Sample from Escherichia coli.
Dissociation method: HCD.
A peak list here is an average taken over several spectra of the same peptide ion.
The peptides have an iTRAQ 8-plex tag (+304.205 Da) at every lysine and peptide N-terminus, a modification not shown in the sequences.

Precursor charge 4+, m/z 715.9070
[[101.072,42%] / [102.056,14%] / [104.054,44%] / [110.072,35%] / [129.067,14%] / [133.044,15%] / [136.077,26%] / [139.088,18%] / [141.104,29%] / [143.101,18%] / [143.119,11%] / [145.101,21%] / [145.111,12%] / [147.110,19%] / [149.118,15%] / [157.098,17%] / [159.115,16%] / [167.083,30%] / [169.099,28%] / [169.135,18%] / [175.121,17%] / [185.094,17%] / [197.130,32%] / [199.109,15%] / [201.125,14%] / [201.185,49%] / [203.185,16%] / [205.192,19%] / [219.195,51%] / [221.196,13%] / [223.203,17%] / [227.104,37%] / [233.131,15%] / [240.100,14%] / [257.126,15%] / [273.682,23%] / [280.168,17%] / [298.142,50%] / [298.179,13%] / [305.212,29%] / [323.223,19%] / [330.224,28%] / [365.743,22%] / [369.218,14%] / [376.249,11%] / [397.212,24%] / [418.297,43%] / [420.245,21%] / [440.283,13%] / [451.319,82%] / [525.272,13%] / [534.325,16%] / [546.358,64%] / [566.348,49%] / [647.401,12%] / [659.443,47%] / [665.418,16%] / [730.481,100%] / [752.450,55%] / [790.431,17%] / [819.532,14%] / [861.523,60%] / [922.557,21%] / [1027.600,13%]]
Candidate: LQLAMPSLPEAVQQQGISVDK
Assignment confidence: 99%
Modifications: only the fixed ones
Share of listed intensity explained: 48%
Cleavages seen: 10 of 20
Source protein: Multidrug resistance protein MdtF (mdtF, P37637)
Protein positions: 111-131
Taxon: Escherichia coli
Residues whose order the peaks leave open: P6-Q15, G16-I17
Annotated peaks:
| m/z | ion |
|---|---|
| 101.072 | immonium Q |
| 102.056 | immonium E |
| 104.054 | immonium M |
| 280.168 | int PSL-H2O |
| 298.142 | int PEA |
| 298.179 | int PSL |
| 305.212 | tag ion |
| 397.212 | int PEAV |
| 418.297 | b1 |
| 451.319 | y1 |
| 525.272 | int PEAVQ |
| 546.358 | b2 |
| 566.348 | y2 |
| 647.401 | y3-H2O |
| 659.443 | b3 |
| 665.418 | y3 |
| 730.481 | b4 |
| 752.450 | y4 |
| 861.523 | b5 |
| 922.557 | y6 |
| 1027.600 | b7-H2O |